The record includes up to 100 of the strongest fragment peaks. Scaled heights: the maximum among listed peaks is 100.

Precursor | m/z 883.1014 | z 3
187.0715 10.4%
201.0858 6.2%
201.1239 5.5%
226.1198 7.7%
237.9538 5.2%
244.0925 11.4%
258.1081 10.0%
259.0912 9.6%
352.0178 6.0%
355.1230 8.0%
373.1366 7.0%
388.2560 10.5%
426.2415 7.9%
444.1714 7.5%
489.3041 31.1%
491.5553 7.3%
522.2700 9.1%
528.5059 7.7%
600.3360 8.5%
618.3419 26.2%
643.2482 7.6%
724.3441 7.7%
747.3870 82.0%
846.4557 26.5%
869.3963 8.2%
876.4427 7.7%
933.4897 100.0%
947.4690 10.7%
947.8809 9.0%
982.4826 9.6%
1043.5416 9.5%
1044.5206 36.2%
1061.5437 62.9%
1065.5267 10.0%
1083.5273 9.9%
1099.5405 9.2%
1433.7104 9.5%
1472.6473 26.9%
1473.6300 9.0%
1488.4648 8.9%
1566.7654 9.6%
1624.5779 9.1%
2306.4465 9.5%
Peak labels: 187.0715 [b2]; 201.0858 [int EA]; 201.1239 [int SL]; 226.1198 [int PQ]; 244.0925 [b3]; 258.1081 [int GEA]; 259.0912 [int EE]; 355.1230 [b4-H2O]; 373.1366 [b4]; 388.2560 [y3]; 444.1714 [b5]; 489.3041 [y4]; 522.2700 [y9-H2O++]; 600.3360 [y5-H2O]; 618.3419 [y5]; 747.3870 [y6]; 846.4557 [y7]; 869.3963 [b9]; 933.4897 [y8]; 982.4826 [b10]; 1043.5416 [y9-H2O]; 1044.5206 [y9-NH3]; 1061.5437 [y9]; 1065.5267 [b11-H2O]; 1083.5273 [b11]; 1472.6473 [b14]
Best hit: GEGEAPQSLLTMEEIQSVEETQIK at M+1 (prob. 0.90)
Modifications: none; Calculated mass: 2645.2742 Da; Matched intensity: 80%; Backbone bonds with an ion: 15 of 23; Species: Homo sapiens; Order not shown by the fragments: G1-E2, P6-L9, M12-E14, Q22-K24

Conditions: Species: Homo sapiens. Experimental condition: run type: fraction series; strain: Hep3B; material: cells; health: hepatocellular carcinoma; method: Q Exactive, data-dependent LC-MS/MS; fraction: fraction 23. Fragmentation type: HCD.